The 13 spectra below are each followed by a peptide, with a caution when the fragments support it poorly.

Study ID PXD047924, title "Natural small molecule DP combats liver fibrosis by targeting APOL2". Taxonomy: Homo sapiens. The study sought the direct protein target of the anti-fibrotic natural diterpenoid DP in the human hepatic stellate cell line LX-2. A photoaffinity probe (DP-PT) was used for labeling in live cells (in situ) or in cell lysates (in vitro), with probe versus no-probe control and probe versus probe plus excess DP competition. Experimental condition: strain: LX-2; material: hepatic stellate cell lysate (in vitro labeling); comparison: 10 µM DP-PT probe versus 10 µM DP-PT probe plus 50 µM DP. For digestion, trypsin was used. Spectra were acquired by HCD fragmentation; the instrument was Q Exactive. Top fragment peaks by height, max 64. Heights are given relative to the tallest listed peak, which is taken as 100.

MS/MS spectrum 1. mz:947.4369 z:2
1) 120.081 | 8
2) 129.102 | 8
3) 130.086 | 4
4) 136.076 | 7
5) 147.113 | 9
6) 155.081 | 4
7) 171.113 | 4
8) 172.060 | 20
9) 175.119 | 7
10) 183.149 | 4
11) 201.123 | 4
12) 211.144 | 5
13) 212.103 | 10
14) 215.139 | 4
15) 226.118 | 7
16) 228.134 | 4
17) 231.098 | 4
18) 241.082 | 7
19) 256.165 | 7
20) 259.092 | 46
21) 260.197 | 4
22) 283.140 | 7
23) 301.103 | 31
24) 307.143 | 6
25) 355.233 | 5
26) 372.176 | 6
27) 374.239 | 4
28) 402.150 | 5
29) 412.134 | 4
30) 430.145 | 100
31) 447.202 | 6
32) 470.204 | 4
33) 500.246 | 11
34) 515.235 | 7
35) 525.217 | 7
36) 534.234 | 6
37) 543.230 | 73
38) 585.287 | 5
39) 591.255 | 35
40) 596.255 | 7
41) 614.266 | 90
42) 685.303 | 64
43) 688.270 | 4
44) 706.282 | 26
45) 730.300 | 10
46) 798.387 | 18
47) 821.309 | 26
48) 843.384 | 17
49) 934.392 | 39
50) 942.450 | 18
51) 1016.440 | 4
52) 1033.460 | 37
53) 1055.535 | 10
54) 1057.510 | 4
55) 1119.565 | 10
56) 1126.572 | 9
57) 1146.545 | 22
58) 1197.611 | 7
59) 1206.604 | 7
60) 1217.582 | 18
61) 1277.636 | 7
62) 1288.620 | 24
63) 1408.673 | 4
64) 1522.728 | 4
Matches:
1) GPAFN(-17.03)M(+15.99)ASPESDFGINLK - weak, 40%
Fragment assignments:
  147.113 y1 +K
  260.197 y2 +L
  374.239 y3 +N
  1119.565 y10
  1206.604 y11 +S
  1277.636 y12 +A
  155.081 b2 +GP
  226.118 b3 +A
  470.204 b5 +FN(-17.03)
  688.270 b7 +M(+15.99)A
  129.102 y1-H2O
  130.086 y1-NH3
  120.081 immonium F

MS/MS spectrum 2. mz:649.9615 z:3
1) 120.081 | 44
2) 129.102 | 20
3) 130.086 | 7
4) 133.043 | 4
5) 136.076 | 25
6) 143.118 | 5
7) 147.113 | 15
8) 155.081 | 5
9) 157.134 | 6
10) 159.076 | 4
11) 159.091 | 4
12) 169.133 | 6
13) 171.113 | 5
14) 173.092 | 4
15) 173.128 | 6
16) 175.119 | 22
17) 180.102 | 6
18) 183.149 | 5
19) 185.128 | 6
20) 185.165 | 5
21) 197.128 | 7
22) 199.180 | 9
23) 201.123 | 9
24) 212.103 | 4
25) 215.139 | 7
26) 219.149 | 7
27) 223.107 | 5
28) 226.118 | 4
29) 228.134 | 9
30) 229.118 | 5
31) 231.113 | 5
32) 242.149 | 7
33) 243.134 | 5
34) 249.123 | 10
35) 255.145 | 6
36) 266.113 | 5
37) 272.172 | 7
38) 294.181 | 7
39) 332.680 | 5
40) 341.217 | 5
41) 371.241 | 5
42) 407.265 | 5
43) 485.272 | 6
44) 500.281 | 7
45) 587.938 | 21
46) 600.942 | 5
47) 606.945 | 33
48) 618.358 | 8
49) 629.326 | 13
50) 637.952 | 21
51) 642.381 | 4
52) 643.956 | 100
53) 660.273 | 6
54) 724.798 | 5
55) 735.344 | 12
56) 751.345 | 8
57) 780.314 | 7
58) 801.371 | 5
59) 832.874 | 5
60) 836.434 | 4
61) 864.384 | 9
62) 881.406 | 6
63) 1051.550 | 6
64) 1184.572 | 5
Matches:
1) EGPYSISVLYGDEEVPR and a potassium ion in place of a proton (+37.956 Da), position not fixed by the fragments - strong, 90%
Fragment assignments:
  175.119 y1 +R
  272.172 y2 +P
  371.241 y3 +V
  500.281 y4 +E
  629.326 y5 +E
  751.345 y13²⁺
  832.874 y14²⁺ +Y
  881.406 y15²⁺ +P
  587.938 y15³⁺
  606.945 y16³⁺ +G
  255.145 y2-NH3
  266.113 b3-H2O
  159.076 a2
  643.956 precursor-H2O³⁺
  136.076 immonium Y

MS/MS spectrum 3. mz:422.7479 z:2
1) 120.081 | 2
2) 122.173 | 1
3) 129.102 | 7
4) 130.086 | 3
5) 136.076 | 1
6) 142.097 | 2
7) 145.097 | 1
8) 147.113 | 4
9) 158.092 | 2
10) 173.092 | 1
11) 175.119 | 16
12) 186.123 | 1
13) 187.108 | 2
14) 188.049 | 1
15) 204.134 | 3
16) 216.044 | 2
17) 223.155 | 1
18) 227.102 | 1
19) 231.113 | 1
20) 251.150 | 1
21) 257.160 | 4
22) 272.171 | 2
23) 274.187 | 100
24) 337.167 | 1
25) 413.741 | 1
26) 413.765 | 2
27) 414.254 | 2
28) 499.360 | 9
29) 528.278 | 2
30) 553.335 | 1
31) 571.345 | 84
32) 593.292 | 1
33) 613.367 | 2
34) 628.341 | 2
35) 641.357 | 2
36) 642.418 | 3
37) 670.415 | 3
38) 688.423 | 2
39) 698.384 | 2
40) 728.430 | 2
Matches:
1) (+43.01)-NKELIGK - very weak, 35%
Fragment assignments:
  147.113 y1 +K
  204.134 y2 +G
  528.278 b4
  641.357 b5 +I
  698.384 b6 +G
  129.102 y1-H2O
  130.086 y1-NH3
  186.123 y2-H2O
  187.108 y2-NH3
  670.415 y6-NH3
  613.367 a5
  413.741 precursor-H2O²⁺

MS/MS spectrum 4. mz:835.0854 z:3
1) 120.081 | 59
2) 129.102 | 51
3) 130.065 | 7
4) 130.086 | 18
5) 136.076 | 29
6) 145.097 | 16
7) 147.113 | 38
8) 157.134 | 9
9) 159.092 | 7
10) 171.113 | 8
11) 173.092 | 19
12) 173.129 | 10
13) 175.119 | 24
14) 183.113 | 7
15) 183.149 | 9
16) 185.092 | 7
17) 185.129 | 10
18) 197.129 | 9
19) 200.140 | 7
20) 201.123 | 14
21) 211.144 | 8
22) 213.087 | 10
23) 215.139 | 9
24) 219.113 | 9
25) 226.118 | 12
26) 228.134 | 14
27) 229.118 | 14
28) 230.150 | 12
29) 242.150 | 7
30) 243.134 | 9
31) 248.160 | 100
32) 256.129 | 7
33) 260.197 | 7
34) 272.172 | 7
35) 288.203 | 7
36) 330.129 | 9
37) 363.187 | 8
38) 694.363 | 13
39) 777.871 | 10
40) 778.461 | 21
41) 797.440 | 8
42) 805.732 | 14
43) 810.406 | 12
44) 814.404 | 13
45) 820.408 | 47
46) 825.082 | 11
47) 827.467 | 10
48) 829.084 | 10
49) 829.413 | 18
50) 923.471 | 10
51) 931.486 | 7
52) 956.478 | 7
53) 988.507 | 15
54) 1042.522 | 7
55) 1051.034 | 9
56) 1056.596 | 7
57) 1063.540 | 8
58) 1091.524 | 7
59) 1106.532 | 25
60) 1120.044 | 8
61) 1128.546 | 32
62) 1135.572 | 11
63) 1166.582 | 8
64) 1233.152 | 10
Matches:
1) TATESFASDPILYRPVAVALDTK + a potassium ion in place of a proton (+37.956 Da) (site open) - weak, 40%
Fragment assignments:
  147.113 y1 +K
  248.160 y2 +T
  363.187 y3 +D
  778.461 y14²⁺
  1051.034 y19²⁺
  173.092 b2 +TA
  1128.546 b21²⁺
  129.102 y1-H2O
  130.086 y1-NH3
  230.150 y2-H2O
  1042.522 y19-NH3²⁺
  256.129 b3-H2O
  1120.044 b21-NH3²⁺
  145.097 a2
  829.084 precursor-H2O³⁺
  829.413 precursor-NH3³⁺
  157.134 int. AL-CO
  171.113 int. VA
  183.149 int. PI-CO
  185.129 int. AL
  197.129 int. PV
  201.123 int. LD-CO
  211.144 int. PI
  219.113 int. FA
  229.118 int. LD
  242.150 int. AVA
  120.081 immonium F
  136.076 immonium Y

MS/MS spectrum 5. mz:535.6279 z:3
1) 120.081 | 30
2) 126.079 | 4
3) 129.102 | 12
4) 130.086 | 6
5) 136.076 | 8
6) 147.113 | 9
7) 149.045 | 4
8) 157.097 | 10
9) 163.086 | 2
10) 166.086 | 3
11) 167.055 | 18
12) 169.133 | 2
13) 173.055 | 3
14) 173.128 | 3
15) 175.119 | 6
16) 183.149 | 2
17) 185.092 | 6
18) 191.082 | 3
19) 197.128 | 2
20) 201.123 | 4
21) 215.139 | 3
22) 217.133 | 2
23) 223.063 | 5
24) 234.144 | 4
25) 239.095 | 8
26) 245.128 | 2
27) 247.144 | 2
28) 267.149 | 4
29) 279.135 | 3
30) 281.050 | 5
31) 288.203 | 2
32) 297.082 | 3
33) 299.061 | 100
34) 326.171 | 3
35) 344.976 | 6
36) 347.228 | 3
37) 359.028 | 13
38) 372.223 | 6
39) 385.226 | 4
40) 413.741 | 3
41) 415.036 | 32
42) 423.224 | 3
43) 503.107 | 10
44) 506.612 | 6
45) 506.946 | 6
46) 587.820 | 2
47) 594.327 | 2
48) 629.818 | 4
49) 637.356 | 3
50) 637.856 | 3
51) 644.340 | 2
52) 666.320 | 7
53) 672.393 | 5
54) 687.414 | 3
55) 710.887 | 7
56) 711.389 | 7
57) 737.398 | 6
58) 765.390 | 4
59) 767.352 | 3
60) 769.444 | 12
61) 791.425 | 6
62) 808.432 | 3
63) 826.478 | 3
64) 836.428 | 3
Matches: no reliable match

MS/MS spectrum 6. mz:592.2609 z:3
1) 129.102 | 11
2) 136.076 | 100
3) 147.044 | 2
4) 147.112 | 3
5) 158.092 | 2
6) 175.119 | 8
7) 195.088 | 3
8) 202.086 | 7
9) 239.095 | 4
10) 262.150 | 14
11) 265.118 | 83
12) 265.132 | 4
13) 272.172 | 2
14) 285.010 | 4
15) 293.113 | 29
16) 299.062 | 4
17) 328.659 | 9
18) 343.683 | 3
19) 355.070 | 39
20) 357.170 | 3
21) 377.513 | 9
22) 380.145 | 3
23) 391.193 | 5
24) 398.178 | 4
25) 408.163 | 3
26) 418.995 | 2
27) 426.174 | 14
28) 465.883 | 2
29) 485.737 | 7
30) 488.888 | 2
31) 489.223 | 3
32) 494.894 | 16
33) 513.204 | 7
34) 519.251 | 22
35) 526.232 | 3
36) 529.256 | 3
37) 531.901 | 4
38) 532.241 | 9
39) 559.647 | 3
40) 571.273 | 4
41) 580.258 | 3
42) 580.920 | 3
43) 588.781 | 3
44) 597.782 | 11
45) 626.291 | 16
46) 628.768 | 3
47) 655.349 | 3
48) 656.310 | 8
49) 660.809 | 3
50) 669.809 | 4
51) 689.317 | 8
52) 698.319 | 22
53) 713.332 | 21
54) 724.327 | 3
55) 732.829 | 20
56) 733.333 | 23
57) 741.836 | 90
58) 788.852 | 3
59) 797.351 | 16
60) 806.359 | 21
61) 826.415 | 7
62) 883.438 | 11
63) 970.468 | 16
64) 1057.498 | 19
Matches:
1) YESGSGHSSGLGHQESR - very strong, 99%
Monoisotopic mass: 1773.7667 Da
Peptide ends: one end was not made by the enzyme
Fragment assignments:
  175.119 y1 +R
  262.150 y2 +S
  391.193 y3 +E
  519.251 y4 +Q
  656.310 y5 +H
  328.659 y5²⁺
  713.332 y6 +G
  357.170 y6²⁺
  826.415 y7 +L
  883.438 y8 +G
  970.468 y9 +S
  485.737 y9²⁺
  1057.498 y10 +S
  529.256 y10²⁺
  597.782 y11²⁺ +H
  626.291 y12²⁺ +G
  669.809 y13²⁺ +S
  698.319 y14²⁺ +G
  465.883 y14³⁺
  741.836 y15²⁺ +S
  494.894 y15³⁺
  806.359 y16²⁺ +E
  293.113 b2 +YE
  380.145 b3 +S
  628.768 b13²⁺
  158.092 y1-NH3
  588.781 y11-H2O²⁺
  660.809 y13-H2O²⁺
  689.317 y14-H2O²⁺
  732.829 y15-H2O²⁺
  797.351 y16-H2O²⁺
  265.118 a2
  195.088 int. GH
  136.076 immonium Y
  733.333 y15-H2O²⁺ iso1

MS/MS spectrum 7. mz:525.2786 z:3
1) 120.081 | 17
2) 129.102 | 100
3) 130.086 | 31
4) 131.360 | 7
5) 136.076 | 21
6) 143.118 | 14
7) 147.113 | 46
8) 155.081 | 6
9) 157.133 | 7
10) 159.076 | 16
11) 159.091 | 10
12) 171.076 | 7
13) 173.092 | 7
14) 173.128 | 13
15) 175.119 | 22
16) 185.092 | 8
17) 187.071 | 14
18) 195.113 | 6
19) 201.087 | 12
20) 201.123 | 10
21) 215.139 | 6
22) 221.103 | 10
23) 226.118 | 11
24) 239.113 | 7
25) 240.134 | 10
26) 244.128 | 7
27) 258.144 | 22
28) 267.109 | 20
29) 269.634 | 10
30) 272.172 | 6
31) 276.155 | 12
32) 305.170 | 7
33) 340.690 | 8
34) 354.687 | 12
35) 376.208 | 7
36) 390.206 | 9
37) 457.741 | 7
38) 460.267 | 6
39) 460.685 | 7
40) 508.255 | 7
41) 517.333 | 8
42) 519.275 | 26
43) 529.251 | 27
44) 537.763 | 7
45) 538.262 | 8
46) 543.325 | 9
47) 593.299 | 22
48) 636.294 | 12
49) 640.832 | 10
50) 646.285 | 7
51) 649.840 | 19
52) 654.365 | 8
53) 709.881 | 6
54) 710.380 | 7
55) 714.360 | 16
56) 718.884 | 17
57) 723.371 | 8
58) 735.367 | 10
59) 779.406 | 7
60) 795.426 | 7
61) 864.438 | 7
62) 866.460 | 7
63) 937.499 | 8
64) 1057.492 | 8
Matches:
1) HEEK(+14.02)VAAYDKLEK - weak, 45%
2) HEE(+14.02)KVAAYDKLEK - weak, 45%
Too few site-determining ions to place the modification firmly.
Fragment assignments for the first candidate:
  147.113 y1 +K
  276.155 y2 +E
  517.333 y4 +KL
  795.426 y6 +YD
  866.460 y7 +A
  937.499 y8 +A
  654.365 y11²⁺ +EK(+14.02)V
  718.884 y12²⁺ +E
  267.109 b2 +HE
  538.262 b4 +EK(+14.02)
  269.634 b4²⁺
  354.687 b6²⁺ +VA
  779.406 b7 +A
  390.206 b7²⁺
  1057.492 b9 +YD
  529.251 b9²⁺
  593.299 b10²⁺ +K
  649.840 b11²⁺ +L
  714.360 b12²⁺ +E
  129.102 y1-H2O
  130.086 y1-NH3
  258.144 y2-H2O
  709.881 y12-H2O²⁺
  640.832 b11-H2O²⁺
  239.113 a2
  519.275 precursor-H2O³⁺
  244.128 int. DK
  136.076 immonium Y
  710.380 y12-H2O²⁺ iso1

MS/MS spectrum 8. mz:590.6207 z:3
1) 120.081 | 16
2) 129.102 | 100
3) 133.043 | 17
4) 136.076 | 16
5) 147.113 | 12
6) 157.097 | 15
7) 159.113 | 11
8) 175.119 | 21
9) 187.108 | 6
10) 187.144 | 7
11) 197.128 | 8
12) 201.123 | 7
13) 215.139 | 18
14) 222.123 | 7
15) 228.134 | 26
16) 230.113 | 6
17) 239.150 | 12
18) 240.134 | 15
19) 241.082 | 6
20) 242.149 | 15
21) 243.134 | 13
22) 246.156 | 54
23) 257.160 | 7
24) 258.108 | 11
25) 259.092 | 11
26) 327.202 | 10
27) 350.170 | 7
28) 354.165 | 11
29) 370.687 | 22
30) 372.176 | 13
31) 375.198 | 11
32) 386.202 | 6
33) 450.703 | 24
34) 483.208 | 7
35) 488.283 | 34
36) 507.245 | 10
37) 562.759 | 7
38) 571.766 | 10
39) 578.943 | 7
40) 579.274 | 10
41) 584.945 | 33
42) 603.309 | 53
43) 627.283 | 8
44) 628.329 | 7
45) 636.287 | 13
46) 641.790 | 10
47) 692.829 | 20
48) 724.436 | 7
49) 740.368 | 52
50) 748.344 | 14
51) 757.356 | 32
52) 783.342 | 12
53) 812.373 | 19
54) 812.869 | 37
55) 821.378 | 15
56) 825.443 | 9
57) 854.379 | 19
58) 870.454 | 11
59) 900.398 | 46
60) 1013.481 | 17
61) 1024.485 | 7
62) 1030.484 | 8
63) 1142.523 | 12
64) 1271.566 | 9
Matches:
1) EQLKEELNEN(-17.03)QSTPK - very weak, 15%
2) EQLKEELN(-17.03)ENQSTPK - very weak, 15%
3) EQLKEELNENQ(-17.03)STPK - very weak, 5%
Too few site-determining ions to place the modification firmly.
Fragment assignments for the first candidate:
  147.113 y1 +K
  900.398 y8
  450.703 y8²⁺
  1013.481 y9 +L
  507.245 y9²⁺
  1142.523 y10 +E
  571.766 y10²⁺
  1271.566 y11 +E
  636.287 y11²⁺
  258.108 b2 +EQ
  628.329 b5 +LKE
  870.454 b7 +EL
  812.373 b14²⁺
  129.102 y1-H2O
  327.202 y3-H2O
  562.759 y10-H2O²⁺
  627.283 y11-H2O²⁺
  241.082 b2-NH3
  354.165 b3-NH3
  230.113 a2
  584.945 precursor-NH3³⁺
  372.176 int. EEL

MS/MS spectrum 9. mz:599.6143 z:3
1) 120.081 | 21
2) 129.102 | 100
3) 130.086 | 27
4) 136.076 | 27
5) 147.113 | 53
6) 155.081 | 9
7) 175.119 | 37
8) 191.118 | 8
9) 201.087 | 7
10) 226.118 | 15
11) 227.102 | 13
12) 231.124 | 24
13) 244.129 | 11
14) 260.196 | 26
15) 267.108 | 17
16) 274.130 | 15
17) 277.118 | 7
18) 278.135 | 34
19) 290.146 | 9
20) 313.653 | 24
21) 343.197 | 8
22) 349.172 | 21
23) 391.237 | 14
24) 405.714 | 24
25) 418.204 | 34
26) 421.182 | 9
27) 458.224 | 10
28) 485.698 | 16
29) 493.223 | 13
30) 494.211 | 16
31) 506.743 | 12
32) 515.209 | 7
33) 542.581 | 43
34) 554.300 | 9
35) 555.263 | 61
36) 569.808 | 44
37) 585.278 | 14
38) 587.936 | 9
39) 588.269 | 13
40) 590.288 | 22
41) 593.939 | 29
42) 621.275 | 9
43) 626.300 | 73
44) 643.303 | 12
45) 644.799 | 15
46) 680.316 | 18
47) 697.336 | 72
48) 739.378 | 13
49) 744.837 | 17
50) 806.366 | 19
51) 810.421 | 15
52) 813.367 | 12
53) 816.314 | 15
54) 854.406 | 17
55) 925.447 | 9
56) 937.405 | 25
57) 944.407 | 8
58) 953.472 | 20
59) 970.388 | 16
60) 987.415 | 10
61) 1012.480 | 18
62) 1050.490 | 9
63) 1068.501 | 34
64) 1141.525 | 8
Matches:
1) (+43.01)-KHEAFESDLAAHQDR - strong, 85%
Monoisotopic mass: 1795.8238 Da
Fragment assignments:
  175.119 y1 +R
  290.146 y2 +D
  418.204 y3 +Q
  555.263 y4 +H
  278.135 y4²⁺
  626.300 y5 +A
  313.653 y5²⁺
  697.336 y6 +A
  349.172 y6²⁺
  810.421 y7 +L
  405.714 y7²⁺
  925.447 y8 +D
  1012.480 y9 +S
  506.743 y9²⁺
  1141.525 y10 +E
  644.799 y11²⁺ +F
  680.316 y12²⁺ +A
  744.837 y13²⁺ +E
  813.367 y14²⁺ +H
  542.581 y14³⁺
  987.415 b8
  494.211 b8²⁺
  421.182 b3-NH3
  970.388 b8-NH3
  485.698 b8-NH3²⁺
  593.939 precursor-NH3³⁺
  201.087 int. EA
  267.108 int. HE
  277.118 int. FE
  120.081 immonium F

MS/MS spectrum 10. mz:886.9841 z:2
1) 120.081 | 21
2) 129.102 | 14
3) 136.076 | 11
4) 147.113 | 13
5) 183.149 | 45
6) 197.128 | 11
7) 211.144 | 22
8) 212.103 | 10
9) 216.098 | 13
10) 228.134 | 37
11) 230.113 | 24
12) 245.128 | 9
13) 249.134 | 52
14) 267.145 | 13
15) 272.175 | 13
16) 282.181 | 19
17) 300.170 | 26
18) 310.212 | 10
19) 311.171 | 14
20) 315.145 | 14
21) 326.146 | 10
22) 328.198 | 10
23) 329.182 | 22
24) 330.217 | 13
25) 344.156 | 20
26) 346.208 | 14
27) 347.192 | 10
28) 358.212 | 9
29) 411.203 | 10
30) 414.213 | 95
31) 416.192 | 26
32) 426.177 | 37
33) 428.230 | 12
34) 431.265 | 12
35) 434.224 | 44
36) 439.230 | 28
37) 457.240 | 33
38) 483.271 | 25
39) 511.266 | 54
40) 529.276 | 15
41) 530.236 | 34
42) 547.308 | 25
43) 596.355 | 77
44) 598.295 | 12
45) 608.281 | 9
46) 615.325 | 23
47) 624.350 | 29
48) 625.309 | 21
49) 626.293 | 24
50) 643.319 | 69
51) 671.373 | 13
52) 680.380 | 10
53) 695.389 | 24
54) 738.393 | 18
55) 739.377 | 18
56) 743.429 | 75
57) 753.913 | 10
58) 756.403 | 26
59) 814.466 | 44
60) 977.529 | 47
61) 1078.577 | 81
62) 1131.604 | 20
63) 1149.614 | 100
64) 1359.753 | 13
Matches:
1) IH(+15.99)FPLATYAPVISAEK - moderate, 75%
Fragment assignments:
  147.113 y1 +K
  347.192 y3 +AE
  434.224 y4 +S
  547.308 y5 +I
  743.429 y7 +PV
  814.466 y8 +A
  977.529 y9 +Y
  1078.577 y10 +T
  1149.614 y11 +A
  1359.753 y13 +PL
  680.380 y13²⁺
  753.913 y14²⁺ +F
  267.145 b2 +IH(+15.99)
  414.213 b3 +F
  511.266 b4 +P
  624.350 b5 +L
  695.389 b6 +A
  129.102 y1-H2O
  329.182 y3-H2O
  1131.604 y11-H2O
  671.373 y13-H2O²⁺
  249.134 b2-H2O
  483.271 a4
  596.355 a5
  183.149 int. PL-CO
  197.128 int. PV
  211.144 int. PL
  245.128 int. FP
  282.181 int. PLA
  310.212 int. PVI
  358.212 int. FPL
  120.081 immonium F
  136.076 immonium Y

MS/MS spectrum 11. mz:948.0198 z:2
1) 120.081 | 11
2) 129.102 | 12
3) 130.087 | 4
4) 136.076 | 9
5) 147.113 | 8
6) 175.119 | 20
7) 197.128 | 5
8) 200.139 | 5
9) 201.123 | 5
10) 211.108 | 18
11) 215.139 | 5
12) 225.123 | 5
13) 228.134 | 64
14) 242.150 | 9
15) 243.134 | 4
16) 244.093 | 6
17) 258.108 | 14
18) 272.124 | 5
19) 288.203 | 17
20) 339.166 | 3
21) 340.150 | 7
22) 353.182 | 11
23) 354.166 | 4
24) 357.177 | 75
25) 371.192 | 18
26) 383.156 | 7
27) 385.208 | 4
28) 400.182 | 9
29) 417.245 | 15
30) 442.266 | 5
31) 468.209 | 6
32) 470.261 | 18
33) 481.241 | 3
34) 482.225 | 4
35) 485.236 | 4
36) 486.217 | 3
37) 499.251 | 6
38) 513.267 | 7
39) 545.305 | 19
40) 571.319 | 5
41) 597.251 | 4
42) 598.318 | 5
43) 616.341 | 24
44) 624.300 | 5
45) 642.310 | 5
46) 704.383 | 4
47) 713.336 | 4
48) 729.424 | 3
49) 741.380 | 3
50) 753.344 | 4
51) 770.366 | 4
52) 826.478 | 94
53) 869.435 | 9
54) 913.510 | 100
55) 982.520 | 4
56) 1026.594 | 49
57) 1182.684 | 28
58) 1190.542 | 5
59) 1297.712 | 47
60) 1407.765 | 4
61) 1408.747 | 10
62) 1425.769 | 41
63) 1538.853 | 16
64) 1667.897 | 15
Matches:
1) VQELQDK(+27.99)LSPLAQELR - strong, 90%
Monoisotopic mass: 1894.0160 Da
Fragment assignments:
  175.119 y1 +R
  288.203 y2 +L
  417.245 y3 +E
  545.305 y4 +Q
  616.341 y5 +A
  729.424 y6 +L
  826.478 y7 +P
  913.510 y8 +S
  1026.594 y9 +L
  1182.684 y10 +K(+27.99)
  1297.712 y11 +D
  1425.769 y12 +Q
  1538.853 y13 +L
  1667.897 y14 +E
  228.134 b2 +VQ
  357.177 b3 +E
  470.261 b4 +L
  598.318 b5 +Q
  869.435 b7 +DK(+27.99)
  982.520 b8 +L
  1407.765 y12-H2O
  1408.747 y12-NH3
  704.383 y12-H2O²⁺
  211.108 b2-NH3
  339.166 b3-H2O
  340.150 b3-NH3
  200.139 a2
  442.266 a4
  201.123 int. LS
  215.139 int. EL-CO
  225.123 int. EL-H2O
  242.150 int. LQ
  243.134 int. EL
  244.093 int. QD
  258.108 int. QE
  272.124 int. DK(+27.99)
  353.182 int. QEL-H2O
  371.192 int. QEL
  385.208 int. DK(+27.99)L
  400.182 int. QDK(+27.99)
  486.217 int. ELQD
  499.251 int. QELQ
  513.267 int. LQDK(+27.99)

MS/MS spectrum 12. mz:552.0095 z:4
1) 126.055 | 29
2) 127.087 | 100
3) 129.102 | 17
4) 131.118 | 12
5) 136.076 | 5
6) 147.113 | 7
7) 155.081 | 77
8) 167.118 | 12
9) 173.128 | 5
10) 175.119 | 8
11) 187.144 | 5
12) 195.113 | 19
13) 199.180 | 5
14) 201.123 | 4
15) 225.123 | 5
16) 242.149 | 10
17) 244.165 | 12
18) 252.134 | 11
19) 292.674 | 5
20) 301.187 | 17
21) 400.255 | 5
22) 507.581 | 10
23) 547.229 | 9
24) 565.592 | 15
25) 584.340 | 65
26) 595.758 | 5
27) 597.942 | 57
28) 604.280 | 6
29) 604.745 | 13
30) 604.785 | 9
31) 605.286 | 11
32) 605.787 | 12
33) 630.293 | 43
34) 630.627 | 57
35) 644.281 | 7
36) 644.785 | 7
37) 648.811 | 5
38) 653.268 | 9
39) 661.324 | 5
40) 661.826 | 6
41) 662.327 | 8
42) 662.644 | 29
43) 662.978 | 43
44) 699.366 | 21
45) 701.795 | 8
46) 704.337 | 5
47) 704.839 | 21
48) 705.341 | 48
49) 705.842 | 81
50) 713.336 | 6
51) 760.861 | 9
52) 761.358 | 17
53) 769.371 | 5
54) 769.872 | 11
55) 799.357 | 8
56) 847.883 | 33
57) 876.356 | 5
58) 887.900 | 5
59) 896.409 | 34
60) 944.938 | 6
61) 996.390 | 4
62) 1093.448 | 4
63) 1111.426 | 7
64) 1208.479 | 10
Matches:
1) GPPPPP(+15.99)GDENREMDDPSVGPK isolated at M+1 - weak, 45%
2) GPPPPPGDENREM(+15.99)DDPSVGPK isolated at M+1 - very weak, 35%
Too few site-determining ions to place the modification firmly.
Fragment assignments for the first candidate:
  147.113 y1 +K
  244.165 y2 +P
  301.187 y3 +G
  400.255 y4 +V
  584.340 y6 +PS
  292.674 y6²⁺
  699.366 y7 +D
  155.081 b2 +GP
  252.134 b3 +P
  129.102 y1-H2O
  127.087 a2

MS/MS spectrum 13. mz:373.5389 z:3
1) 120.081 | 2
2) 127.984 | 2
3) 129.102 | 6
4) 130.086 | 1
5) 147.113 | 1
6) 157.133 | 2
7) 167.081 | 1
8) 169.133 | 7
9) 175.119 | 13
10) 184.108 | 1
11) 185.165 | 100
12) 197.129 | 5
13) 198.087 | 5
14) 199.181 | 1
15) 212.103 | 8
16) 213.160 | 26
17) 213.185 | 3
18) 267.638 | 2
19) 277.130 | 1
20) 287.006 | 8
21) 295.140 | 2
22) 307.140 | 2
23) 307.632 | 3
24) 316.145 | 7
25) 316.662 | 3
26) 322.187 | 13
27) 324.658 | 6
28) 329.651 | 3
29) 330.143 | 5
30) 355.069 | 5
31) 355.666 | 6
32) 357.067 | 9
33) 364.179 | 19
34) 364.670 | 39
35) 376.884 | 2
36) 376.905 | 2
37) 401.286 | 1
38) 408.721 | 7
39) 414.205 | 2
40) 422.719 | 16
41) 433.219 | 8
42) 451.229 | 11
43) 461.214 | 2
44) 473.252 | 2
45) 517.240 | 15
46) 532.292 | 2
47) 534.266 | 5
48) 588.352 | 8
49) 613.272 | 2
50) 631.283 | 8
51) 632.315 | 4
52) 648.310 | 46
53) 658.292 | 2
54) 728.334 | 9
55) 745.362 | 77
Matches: unidentified